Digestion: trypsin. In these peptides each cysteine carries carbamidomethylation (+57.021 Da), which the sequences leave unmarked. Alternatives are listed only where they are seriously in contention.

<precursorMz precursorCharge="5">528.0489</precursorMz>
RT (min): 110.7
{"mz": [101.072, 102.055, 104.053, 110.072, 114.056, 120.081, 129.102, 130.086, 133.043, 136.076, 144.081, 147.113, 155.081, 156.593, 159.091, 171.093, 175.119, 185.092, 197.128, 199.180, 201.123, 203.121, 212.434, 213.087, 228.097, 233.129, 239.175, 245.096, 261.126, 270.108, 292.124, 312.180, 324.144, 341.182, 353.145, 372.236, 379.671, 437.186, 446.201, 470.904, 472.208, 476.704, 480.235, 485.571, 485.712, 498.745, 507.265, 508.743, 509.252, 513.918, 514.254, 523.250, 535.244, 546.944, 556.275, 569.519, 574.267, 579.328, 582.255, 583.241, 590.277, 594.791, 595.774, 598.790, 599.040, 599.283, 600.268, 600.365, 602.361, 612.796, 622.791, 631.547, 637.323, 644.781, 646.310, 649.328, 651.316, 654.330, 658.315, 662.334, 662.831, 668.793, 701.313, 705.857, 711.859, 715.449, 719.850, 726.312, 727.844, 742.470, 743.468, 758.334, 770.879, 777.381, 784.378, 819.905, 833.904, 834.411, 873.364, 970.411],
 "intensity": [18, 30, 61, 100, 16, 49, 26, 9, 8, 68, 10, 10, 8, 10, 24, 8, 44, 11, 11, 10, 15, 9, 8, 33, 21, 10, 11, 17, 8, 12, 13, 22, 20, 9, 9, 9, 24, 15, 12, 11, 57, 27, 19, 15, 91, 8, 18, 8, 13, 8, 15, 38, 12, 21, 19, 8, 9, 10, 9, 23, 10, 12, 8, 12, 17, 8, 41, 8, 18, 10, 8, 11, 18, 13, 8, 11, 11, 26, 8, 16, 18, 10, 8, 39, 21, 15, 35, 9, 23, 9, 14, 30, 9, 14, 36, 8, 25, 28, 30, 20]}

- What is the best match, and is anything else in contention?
  1. [Acetyl]-AMVKRFFESYHEVPDGTQCHR	near certain, 99%

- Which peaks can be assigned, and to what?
  101.072 -> immonium Q; 102.055 -> immonium E; 104.053 -> immonium M; 110.072 -> immonium H; 114.056 -> b1+; 120.081 -> immonium F; 133.043 -> immonium C(cam); 136.076 -> immonium Y; 156.593 -> y2++; 175.119 -> y1+; 185.092 -> int(PD-CO); 197.128 -> int(VP); 213.087 -> int(PD); 228.097 -> y3-NH3++; 245.096 -> b2+; 270.108 -> int(PDG); 292.124 -> y4-NH3++; 312.180 -> y2+; 324.144 -> y8+++; 379.671 -> y6++; 437.186 -> y7++; 472.208 -> y3+; 476.704 -> y8-H2O++; 480.235 -> b11+++; 485.712 -> y8++; 523.250 -> b12+++; 535.244 -> y9++; 556.275 -> b13+++; 582.255 -> y4-H2O+; 583.241 -> y4-NH3+; 600.268 -> y4+; 651.316 -> b10++; 701.313 -> y5+; 719.850 -> b11++; 758.334 -> y6+; 784.378 -> b12++; 833.904 -> b13++; 834.411 -> b13++ isotope; 873.364 -> y7+; 970.411 -> y8+